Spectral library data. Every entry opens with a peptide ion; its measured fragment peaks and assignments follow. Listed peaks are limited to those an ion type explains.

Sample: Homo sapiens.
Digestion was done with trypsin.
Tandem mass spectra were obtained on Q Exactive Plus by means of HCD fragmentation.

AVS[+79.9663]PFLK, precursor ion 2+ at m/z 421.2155
'120.081': 22 [Imm-F]; '129.102': 21 [y(1)-H2O]; '130.086': 20 [y(1)-NH3]; '143.118': 100 [a(2)]; '147.113': 25 [y(1)]
'171.112': 18 [b(2)]; '217.133': 4 [int(PF-CO)]; '240.134': 10 [b(3)-H3PO4]; '245.129': 15 [int(PF)]; '260.197': 27 [y(2)]
'336.708': 3 [y(6)-H3PO4++]; '337.186': 3 [b(4)-H3PO4]; '338.110': 3 [b(3)]; '407.264': 9 [y(3)]; '412.126': 4 [int(S[+79.9663]PF)]
'484.258': 3 [b(5)-H3PO4]; '504.318': 28 [y(4)]; '573.338': 43 [y(5)-H3PO4]; '671.318': 4 [y(5)]; '672.406': 12 [y(6)-H3PO4]
Certainty: 99%

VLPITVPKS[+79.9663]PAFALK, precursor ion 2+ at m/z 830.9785
'120.081': 25 [Imm-F]; '129.102': 56 [y(1)-H2O]; '130.086': 21 [y(1)-NH3]; '141.102': 21 [int(PA-CO)]; '147.113': 44 [y(1)]
'169.097': 22 [int(PA)]; '173.128': 11 [int(TV-CO)]; '183.149': 99 [int(LP-CO)]; '185.165': 74 [a(2)]; '201.123': 12 [int(TV)]
'211.144': 77 [int(LP)]; '213.160': 44 [b(2)]; '226.155': 16 [int(PK)]; '260.197': 30 [y(2)]; '294.181': 84 [int(PIT-H2O)]
'310.213': 28 [b(3)]; '312.192': 96 [int(PIT)]; '331.234': 33 [y(3)]; '411.260': 46 [int(PITV)]; '478.301': 18 [y(4)]
'506.335': 13 [b(5)-H2O]; '519.773': 32 [y(9)++]; '605.402': 19 [b(6)-H2O]; '619.831': 13 [y(11)++]; '646.393': 87 [y(6)]
'675.912': 59 [y(13)-H3PO4++]; '708.308': 15 [int(PKS[+79.9663]PAF)]; '715.414': 37 [y(7)-H3PO4]; '724.899': 89 [y(13)++]; '940.561': 84 [y(9)-H3PO4]
'1020.534': 12 [y(9)-H2O]; '1038.539': 100 [y(9)]; '1137.606': 10 [y(10)]; '1140.677': 21 [y(11)-H3PO4]; '1238.655': 20 [y(11)]
'1350.814': 12 [y(13)-H3PO4]
Certainty: 99%